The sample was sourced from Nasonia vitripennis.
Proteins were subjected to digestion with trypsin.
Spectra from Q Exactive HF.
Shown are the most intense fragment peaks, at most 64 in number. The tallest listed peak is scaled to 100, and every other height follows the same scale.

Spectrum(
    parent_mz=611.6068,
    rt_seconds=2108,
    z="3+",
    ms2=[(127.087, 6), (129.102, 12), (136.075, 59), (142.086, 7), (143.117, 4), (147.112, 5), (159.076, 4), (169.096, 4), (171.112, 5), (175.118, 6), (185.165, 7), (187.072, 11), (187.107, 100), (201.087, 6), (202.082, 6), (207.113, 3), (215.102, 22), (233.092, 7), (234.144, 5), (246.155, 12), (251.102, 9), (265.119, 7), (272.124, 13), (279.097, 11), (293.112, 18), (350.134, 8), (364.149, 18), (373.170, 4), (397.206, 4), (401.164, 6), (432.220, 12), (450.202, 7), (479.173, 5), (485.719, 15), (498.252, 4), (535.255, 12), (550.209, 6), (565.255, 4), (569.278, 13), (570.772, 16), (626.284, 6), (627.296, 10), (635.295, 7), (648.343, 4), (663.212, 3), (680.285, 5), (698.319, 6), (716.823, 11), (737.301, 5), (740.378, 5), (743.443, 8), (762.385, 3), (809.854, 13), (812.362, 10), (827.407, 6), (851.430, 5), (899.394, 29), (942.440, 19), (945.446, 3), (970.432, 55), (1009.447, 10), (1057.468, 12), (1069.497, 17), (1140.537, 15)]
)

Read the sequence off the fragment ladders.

The precursor sits at m/z 611.6068 with charge 3+, so the neutral mass is 1831.799 Da.

y series from the C-terminal end, starting value H2O + H+ (19.018):
y1 175.118: +156.100 = R
y2 246.155: +71.037 = A
y? 432.220: +186.065 = a gap that may be W, or A + D, or E + G (this step gives no order)
y? 569.278: +137.058 = H
y? 698.319: +129.041 = E
y? 812.362: +114.043 = N
y? 899.394: +87.032 = S
y? 970.432: +71.038 = A
y? 1069.497: +99.065 = V
y? 1140.537: +71.040 = A
Final y -> MH+: 692.27 = unidentified residues

With a proton (1.007) as the starting point, the b ladder from the N-terminus reads:
b2 215.102: +214.095 = a gap that may be D + V (this step gives no order)
b3 272.124: +57.022 = G
b4 401.164: +129.040 = E

Across the two ladders, b 401.164 to the complement of y 1140.537: 292.11 = a gap that may be E + Y (this step gives no order)

The steps fix (214.095 Da)GE(292.11 Da)AVASNEH(186.065 Da)AR, where a mass stands for residues that they leave open.

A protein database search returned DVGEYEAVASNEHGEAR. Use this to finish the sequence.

The gap of 214.095 is DV, calculated 214.095.
The gap of 292.11 is YE, calculated 292.106.
The gap of 186.065 is GE, calculated 186.064.
Its calculated mass is 1831.797 Da, and the precursor gives 1831.799.

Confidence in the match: almost certain
Fragment matches:
a2	187.107
imm Y	136.075
y9	970.432
y8	899.394
b2	215.102
internal YEA	364.149
internal EY	293.112
y10	1069.497
y11²⁺	570.772
y9²⁺	485.719
y11	1140.537
y5	569.278
b3	272.124
y15²⁺	809.854
y10²⁺	535.255
y2	246.155
y4	432.220
y13²⁺	716.823
internal GE	187.072
y7	812.362
internal GEY	350.134
y12²⁺	635.295
internal EY-CO	265.119
y8²⁺	450.202
y1	175.118
b4	401.164
internal SN	202.082
y6	698.319
y12-H2O²⁺	626.284
internal EA	201.087
internal GEYE	479.173
internal AV	171.112
internal AS	159.076
internal AV-CO	143.117
a4	373.170
Probable co-eluting peptide: YDDSIETYSK [z=2] - y1 147.112, y2 234.144, b2 279.097, y3 397.206, y4 498.252, y5 627.296, y6 740.378, y7 827.407, y8 942.440, y9 1057.468